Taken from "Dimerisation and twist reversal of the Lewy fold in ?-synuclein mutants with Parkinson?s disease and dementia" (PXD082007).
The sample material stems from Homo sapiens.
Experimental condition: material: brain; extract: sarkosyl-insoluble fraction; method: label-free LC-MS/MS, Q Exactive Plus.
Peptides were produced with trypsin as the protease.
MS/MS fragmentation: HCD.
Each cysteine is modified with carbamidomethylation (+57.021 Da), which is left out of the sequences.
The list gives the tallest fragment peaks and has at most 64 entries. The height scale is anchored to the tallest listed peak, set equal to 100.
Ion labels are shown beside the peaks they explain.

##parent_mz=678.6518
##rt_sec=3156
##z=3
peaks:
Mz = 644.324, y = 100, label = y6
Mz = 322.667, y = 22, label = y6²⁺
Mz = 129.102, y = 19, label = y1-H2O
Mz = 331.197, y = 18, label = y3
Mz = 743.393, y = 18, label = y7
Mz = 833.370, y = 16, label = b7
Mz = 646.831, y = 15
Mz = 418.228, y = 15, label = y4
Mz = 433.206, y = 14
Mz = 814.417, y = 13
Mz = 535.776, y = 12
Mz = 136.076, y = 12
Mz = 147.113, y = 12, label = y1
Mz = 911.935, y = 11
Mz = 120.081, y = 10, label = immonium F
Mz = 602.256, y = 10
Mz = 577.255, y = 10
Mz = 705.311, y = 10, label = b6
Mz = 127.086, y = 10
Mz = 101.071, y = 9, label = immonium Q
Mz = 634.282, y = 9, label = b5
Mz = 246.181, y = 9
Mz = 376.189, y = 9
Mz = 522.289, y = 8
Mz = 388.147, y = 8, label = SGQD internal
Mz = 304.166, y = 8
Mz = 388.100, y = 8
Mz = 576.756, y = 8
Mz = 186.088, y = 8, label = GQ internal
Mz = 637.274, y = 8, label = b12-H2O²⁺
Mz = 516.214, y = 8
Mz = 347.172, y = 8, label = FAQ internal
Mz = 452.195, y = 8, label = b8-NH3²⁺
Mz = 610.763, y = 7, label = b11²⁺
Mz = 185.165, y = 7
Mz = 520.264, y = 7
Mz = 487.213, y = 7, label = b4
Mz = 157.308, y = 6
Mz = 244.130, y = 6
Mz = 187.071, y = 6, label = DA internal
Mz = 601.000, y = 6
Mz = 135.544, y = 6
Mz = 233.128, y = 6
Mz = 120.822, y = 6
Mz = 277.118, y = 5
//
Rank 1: KENDFAQSGQDAVPESPSK (99%)
Formula: C85H132N24O34; Explained intensity: 59%; Cleavages seen: 10 of 18; Organism: Homo sapiens; Residues the ladder does not order: K1-D4, S8-D11, P14-E15, P17-S18